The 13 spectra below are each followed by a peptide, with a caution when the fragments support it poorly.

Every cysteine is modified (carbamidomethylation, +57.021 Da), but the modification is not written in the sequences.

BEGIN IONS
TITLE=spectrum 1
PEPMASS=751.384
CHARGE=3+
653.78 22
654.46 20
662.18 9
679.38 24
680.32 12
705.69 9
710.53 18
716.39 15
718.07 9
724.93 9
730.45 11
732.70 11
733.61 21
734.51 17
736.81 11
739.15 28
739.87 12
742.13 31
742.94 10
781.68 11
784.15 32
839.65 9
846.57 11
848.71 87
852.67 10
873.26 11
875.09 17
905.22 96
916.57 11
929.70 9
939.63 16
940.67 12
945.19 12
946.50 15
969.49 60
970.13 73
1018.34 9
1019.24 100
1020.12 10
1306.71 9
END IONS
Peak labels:
662.18,y5
846.57,y7
1306.71,y11
710.53,y12++
784.15,y13++
848.71,y14++
905.22,y15++
969.49,y16++
1019.24,y17++
946.50,b8
653.78,y11++ or b11++
Call: TNVEIEFLPVYTPSEEEKK (confidence 0.99)

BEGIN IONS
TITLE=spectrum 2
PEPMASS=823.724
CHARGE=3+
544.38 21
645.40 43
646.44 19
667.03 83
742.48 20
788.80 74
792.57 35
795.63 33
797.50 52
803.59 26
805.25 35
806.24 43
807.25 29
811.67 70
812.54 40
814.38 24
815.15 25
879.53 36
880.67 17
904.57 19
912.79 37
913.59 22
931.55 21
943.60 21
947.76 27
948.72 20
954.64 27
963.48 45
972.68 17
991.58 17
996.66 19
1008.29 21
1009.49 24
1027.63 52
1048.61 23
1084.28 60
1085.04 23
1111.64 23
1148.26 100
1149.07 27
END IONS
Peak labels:
544.38,y4
645.40,y5
792.57,y6
879.53,y7
943.60,b8
667.03,b11++
912.79,b15++
963.48,b16++
1027.63,b17++
1084.28,b18++
1148.26,b19++
991.58,y8-NH3
954.64,b16-H2O++
646.44,y5 iso1
880.67,y7 iso1
Call: VELMKDQVEEMEESFTQLQR (confidence 0.99)

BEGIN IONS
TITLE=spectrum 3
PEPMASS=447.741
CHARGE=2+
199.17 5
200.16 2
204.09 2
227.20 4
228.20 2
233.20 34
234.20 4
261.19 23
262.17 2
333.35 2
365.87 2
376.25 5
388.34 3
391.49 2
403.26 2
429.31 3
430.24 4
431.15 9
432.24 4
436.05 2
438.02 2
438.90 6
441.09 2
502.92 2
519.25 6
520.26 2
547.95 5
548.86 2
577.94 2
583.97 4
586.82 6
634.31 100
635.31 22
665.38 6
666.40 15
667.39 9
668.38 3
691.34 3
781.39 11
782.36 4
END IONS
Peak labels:
204.09,y2
388.34,y4
519.25,y5
634.31,y6
781.39,y7
261.19,b2
376.25,b3
691.34,b6
233.20,a2
438.90,parent-H2O++
520.26,y5 iso1
635.31,y6 iso1
782.36,y7 iso1
Call: LFDMALGK (confidence 0.99)

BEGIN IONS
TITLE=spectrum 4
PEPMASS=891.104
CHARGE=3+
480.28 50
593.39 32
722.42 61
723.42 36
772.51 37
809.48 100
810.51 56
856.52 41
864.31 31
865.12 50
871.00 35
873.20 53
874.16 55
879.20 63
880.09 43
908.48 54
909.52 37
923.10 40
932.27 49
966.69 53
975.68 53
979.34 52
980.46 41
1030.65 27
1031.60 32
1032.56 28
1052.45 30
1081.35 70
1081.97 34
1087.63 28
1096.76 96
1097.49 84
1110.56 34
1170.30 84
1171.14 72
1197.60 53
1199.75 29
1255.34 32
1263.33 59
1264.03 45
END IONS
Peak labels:
480.28,y3
593.39,y4
722.42,y5
809.48,y6
908.48,y7
1110.56,y9
1197.60,y10
772.51,y13++
1031.60,y18++
932.27,b18++
975.68,b19++
1096.76,b21++
1170.30,b22++
1263.33,b23++
1087.63,b21-H2O++
723.42,y5 iso1
810.51,y6 iso1
909.52,y7 iso1
Call: DGVLKPTQMGTQSMSMAVSELFWK (confidence 0.99)

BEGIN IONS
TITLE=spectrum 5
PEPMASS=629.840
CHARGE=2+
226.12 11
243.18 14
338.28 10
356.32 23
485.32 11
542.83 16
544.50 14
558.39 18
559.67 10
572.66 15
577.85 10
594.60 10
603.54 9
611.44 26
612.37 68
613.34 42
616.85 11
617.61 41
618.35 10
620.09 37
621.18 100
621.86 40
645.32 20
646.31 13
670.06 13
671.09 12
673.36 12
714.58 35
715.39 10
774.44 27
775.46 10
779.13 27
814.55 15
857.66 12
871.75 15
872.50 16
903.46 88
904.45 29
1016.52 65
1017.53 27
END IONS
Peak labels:
558.39,y5
673.36,y6
774.44,y7
903.46,y8
1016.52,y9
243.18,b2
356.32,b3
485.32,b4
542.83,b10++
226.12,b2-NH3
338.28,b3-H2O
621.18,parent-H2O++
775.46,y7 iso1
904.45,y8 iso1
1017.53,y9 iso1
Call: NKIETDVANVR (confidence 0.99)

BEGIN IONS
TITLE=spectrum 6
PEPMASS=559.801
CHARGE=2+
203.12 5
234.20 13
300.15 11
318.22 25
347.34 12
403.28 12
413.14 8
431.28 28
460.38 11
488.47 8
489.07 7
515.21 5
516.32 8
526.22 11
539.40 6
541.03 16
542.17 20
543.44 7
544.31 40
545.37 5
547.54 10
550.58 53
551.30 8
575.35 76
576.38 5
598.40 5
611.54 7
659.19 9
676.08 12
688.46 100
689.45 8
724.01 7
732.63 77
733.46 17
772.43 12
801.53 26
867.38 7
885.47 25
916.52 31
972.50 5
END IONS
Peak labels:
234.20,y2
347.34,y3
460.38,y4
575.35,y5
688.46,y6
801.53,y7
916.52,y8
203.12,b2
318.22,b3
431.28,b4
544.31,b5
659.19,b6
772.43,b7
885.47,b8
972.50,b9
300.15,b3-H2O
413.14,b4-H2O
526.22,b5-H2O
867.38,b8-H2O
403.28,a4
516.32,a5
550.58,parent-H2O++
545.37,b5 iso1
576.38,y5 iso1
689.45,y6 iso1
Call: DSDLLDILSK (confidence 0.99)

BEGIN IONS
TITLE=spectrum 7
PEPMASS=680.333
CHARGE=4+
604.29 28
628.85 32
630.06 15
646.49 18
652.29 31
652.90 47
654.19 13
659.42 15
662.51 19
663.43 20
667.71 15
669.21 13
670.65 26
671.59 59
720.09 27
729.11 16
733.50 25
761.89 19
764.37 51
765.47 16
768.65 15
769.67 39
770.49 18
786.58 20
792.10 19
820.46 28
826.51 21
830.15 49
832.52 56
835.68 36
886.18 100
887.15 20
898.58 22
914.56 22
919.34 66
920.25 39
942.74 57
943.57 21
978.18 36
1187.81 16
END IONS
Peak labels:
604.29,y5
764.37,y6
835.68,y7
769.67,y20+++
826.51,b8
886.18,b16++
942.74,b17++
628.85,b17+++
978.18,b18++
1187.81,b21++
830.15,b22+++
765.47,y6 iso1
Call: SLVILQGDHNHPDSEQIACCVIGR (confidence 0.90)

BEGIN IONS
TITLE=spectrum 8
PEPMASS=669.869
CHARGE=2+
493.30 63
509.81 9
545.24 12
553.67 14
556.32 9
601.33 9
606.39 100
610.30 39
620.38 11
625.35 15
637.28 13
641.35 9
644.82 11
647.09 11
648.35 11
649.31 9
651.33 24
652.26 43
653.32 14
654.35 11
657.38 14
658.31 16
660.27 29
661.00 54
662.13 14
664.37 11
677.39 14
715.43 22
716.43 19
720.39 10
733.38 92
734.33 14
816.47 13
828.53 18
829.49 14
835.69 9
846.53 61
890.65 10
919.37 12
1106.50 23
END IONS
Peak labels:
493.30,y4
606.39,y5
620.38,b6
733.38,b7
846.53,b8
1106.50,b10
715.43,b7-H2O
828.53,b8-H2O
661.00,parent-H2O++
734.33,b7 iso1
Call: TVFNSAILPYLT (confidence 0.90)

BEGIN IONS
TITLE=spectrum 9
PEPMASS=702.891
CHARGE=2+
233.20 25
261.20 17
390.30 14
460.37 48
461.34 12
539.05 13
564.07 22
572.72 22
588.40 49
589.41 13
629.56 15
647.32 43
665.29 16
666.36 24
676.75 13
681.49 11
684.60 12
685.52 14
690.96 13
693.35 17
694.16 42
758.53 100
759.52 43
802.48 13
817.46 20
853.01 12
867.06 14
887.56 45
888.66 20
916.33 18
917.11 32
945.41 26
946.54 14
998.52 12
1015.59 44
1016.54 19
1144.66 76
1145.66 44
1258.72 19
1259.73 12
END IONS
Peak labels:
460.37,y4
588.40,y5
758.53,y7
887.56,y8
1015.59,y9
1144.66,y10
629.56,y11++
261.20,b2
390.30,b3
647.32,b5
817.46,b7
945.41,b8
1258.72,b11
998.52,y9-NH3
564.07,y10-H2O++
233.20,a2
694.16,parent-H2O++
461.34,y4 iso1
589.41,y5 iso1
759.52,y7 iso1
888.66,y8 iso1
946.54,b8 iso1
1016.54,y9 iso1
1259.73,b11 iso1
Call: FIEQEGLQSLLK (confidence 0.99)

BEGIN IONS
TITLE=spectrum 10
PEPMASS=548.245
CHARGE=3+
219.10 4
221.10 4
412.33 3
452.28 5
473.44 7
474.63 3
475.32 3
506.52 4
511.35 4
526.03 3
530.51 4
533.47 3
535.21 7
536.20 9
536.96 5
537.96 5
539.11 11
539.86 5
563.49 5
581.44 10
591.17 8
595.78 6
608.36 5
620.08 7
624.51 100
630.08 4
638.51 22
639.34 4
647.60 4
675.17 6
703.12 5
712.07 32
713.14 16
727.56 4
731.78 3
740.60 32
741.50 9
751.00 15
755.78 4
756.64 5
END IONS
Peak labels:
452.28,y3
473.44,y8++
581.44,y10++
638.51,y11++
712.07,y12++
740.60,y13++
221.10,b2
511.35,b9++
Call: YGFNSEGHEAVYNR (confidence 0.99)

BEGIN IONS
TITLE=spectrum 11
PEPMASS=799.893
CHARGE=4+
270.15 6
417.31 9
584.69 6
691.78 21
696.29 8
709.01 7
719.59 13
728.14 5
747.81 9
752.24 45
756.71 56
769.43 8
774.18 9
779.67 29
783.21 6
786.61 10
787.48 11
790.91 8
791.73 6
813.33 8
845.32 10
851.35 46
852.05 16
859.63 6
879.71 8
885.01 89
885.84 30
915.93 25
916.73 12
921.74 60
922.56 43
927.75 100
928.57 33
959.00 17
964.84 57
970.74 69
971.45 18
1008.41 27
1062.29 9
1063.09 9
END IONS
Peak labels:
584.69,y10++
859.63,y14++
915.93,y15++
1062.29,y17++
813.33,y21+++
851.35,y22+++
885.01,y23+++
927.75,y24+++
970.74,y25+++
1008.41,y26+++
417.31,b4
971.45,y16-H2O++
270.15,b3-H2O
779.67,y20+++ or y13++
Call: SSLEQTNTGGVYEICCTEKPLKELPNTK (confidence 0.90)

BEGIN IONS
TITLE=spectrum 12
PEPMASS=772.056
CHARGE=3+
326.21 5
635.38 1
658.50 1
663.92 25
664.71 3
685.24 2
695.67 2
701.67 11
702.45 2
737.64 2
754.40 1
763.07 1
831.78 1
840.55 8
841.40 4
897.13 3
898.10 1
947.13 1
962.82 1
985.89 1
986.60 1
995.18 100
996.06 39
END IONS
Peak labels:
840.55,y15++
897.13,y16++
995.18,y18++
663.92,y18+++
701.67,y19+++
326.21,b3
Call: DPIPVLPTVHYNMGGTPTNYK (confidence 0.60)

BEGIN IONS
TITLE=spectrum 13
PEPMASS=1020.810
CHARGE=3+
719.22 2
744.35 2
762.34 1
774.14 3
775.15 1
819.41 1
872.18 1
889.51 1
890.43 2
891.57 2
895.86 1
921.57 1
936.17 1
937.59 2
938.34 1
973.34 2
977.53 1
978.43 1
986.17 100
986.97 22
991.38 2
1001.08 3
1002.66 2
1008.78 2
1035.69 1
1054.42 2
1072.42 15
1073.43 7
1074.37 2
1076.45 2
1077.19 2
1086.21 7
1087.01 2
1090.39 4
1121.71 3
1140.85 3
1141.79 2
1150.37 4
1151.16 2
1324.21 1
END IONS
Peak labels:
937.59,y16++
986.17,y17++
1086.21,y19++
1121.71,y20++
1150.37,y21++
1090.39,b10
973.34,b9-H2O
1072.42,b10-H2O
1073.43,b10-H2O iso1
Call: DWLESMGATVPPPNEPEEPKEPQPEEK (confidence 0.90)

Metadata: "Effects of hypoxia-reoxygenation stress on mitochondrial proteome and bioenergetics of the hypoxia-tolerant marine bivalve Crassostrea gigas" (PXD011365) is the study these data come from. Sample source (organism): Magallana gigas. Conditions of this sample: material: gill mitochondria; extract: phosphoprotein-enriched mitochondrial proteins. Digest: trypsin. Fragment masses are of low resolution, good to about 0.5 m/z.